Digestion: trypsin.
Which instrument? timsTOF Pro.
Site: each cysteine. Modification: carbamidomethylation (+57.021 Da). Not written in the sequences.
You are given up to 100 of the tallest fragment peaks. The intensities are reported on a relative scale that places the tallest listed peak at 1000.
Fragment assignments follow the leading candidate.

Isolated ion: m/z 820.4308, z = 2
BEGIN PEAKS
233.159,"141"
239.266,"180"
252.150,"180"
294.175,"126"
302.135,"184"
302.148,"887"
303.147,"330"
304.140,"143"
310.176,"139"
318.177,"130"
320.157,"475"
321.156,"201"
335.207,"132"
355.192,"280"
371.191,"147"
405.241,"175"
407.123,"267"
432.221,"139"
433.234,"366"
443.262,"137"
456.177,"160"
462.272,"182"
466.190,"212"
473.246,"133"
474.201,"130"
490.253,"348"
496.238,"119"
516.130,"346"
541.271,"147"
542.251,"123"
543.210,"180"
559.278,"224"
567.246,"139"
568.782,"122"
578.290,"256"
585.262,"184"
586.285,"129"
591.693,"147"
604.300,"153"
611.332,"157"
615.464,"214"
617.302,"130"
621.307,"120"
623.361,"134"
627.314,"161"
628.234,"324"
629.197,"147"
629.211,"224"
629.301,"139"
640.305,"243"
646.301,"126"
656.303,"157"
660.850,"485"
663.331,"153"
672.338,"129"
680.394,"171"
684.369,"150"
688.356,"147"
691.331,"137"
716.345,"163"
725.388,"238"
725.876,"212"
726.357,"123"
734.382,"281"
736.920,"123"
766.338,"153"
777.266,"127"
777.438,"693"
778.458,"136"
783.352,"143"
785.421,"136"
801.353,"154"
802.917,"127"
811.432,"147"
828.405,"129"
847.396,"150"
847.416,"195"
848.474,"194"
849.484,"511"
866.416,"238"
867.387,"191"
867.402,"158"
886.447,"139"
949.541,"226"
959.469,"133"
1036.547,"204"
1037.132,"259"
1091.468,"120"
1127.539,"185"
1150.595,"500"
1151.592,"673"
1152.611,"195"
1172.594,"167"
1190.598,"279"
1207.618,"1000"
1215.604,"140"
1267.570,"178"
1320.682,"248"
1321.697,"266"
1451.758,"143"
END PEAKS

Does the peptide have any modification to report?
No, nothing to report.

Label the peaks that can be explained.
294.18 (y2), 302.15 (b3-H2O), 318.18 (FIG internal), 320.16 (b3), 405.24 (a4), 432.22 (FIGN internal), 433.23 (b4), 490.25 (b5), 586.29 (b6-H2O), 604.30 (b6), 660.85 (y12++), 691.33 (b7), 725.39 (y13-H2O++), 725.88 (y13-NH3++), 734.38 (y13++), 777.44 (y6), 811.43 (p-H2O++), 848.47 (y7), 959.47 (b10-NH3), 1036.55 (y9), 1150.60 (y10), 1151.59 (y10 isotope), 1190.60 (y11-NH3), 1207.62 (y11), 1320.68 (y12), 1321.70 (y12 isotope)

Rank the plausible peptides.
ATFIGNSTAIQELFK, 99%

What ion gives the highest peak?
Assignment for m/z 1207.618: y11, i.e. the last 11 residues (GNSTAIQELFK), charge 1+.

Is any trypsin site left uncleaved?
None.

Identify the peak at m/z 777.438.
Ion y6 is the peak at m/z 777.438: the last 6 residues (IQELFK), charge 1+.

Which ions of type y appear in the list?
y2, y6, y7, y9, y10, y11, y12 and y13.